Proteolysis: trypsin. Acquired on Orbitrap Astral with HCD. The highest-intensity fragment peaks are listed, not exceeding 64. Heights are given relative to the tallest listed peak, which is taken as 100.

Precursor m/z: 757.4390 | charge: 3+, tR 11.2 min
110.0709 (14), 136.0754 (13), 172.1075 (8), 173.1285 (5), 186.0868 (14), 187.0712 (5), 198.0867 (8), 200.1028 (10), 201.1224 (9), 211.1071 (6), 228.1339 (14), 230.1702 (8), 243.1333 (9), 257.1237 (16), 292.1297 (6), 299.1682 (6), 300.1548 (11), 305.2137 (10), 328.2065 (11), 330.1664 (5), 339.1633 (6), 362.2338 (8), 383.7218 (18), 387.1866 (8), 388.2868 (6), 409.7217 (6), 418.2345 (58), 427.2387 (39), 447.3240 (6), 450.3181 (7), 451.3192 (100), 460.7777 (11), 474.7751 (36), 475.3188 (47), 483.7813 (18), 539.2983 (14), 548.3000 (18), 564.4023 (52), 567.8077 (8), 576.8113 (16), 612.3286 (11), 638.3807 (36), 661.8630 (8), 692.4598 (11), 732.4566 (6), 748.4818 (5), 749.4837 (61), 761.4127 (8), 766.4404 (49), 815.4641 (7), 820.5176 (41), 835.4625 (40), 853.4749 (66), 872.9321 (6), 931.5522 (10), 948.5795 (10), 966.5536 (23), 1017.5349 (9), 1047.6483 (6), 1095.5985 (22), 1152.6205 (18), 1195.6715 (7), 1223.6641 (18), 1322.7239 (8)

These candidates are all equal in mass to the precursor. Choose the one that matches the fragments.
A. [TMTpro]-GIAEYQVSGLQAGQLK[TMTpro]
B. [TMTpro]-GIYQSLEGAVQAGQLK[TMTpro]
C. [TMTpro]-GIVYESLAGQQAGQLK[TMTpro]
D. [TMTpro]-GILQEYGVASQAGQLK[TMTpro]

B, namely [TMTpro]-GIYQSLEGAVQAGQLK[TMTpro].

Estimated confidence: firm
Identified fragments: 136.0754 (immonium Y), 172.1075 (int. QA-CO), 173.1285 (int. SL-CO), 186.0868 (int. GQ), 187.0712 (int. EG), 200.1028 (int. QA), 201.1224 (int. SL), 228.1339 (int. VQ), 243.1333 (int. LE), 257.1237 (int. QAG), 292.1297 (int. YQ), 299.1682 (int. AVQ), 300.1548 (int. LEG), 305.2137 (cleaved tag), 330.1664 (int. SLE), 362.2338 (b1), 387.1866 (int. SLEG), 447.3240 (a2), 451.3192 (y1), 475.3188 (b2), 564.4023 (y2), 638.3807 (b3), 692.4598 (y3), 732.4566 (y4-NH3), 749.4837 (y4), 766.4404 (b4), 820.5176 (y5), 835.4625 (b5-H2O), 853.4749 (b5), 931.5522 (y6-NH3), 948.5795 (y6), 966.5536 (b6), 1047.6483 (y7), 1095.5985 (b7), 1152.6205 (b8), 1223.6641 (b9), 1322.7239 (b10)